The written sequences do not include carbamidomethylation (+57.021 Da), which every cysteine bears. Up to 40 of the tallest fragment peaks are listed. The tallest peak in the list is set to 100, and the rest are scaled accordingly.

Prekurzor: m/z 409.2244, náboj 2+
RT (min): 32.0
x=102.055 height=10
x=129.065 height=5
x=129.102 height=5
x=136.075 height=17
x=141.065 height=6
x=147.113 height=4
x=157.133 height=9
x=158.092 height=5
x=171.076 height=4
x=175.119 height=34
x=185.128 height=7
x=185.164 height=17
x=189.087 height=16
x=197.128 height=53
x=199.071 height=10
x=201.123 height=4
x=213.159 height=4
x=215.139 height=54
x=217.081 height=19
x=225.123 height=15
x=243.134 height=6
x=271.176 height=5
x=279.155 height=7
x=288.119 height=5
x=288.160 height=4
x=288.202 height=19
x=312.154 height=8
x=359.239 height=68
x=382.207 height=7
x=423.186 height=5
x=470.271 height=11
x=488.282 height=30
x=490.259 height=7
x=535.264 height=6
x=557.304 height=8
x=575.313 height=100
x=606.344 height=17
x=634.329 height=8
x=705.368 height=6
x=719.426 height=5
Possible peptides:
  ELSEALR: very strong
Precursor error: +0.1 ppm; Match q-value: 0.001; Measured neutral mass: 816.434 Da; Stretches of unproven order: E1-L2
Assignments: a1 (102.055); int(AL-CO) (157.133); y1-NH3 (158.092); y1 (175.119); int(AL) (185.128); int(SE-CO) (189.087); int(SE-H2O) (199.071); int(LS) (201.123); a2 (215.139); int(SE) (217.081); b2-H2O (225.123); b2 (243.134); y2-NH3 (271.176); y5-H2O²⁺ (279.155); int(SEA) (288.119); y5²⁺ (288.160); y2 (288.202); b3-H2O (312.154); y3 (359.239); y4-H2O (470.271); y4 (488.282); y5-H2O (557.304); y5 (575.313)

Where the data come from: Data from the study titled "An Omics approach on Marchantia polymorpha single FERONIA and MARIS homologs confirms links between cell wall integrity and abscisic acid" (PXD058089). Species sampled: Marchantia polymorpha. The sample: run type: fraction series; material: thallus with rhizoids; pooled conditions: Tak-1, Tak-2, Mpfer-1, Mpmri-1; extract: strong cation exchange fractionation; fraction: SCX fraction 5. Proteolysis was carried out with trypsin. MS instrument: Q Exactive Plus | fragmentation: HCD.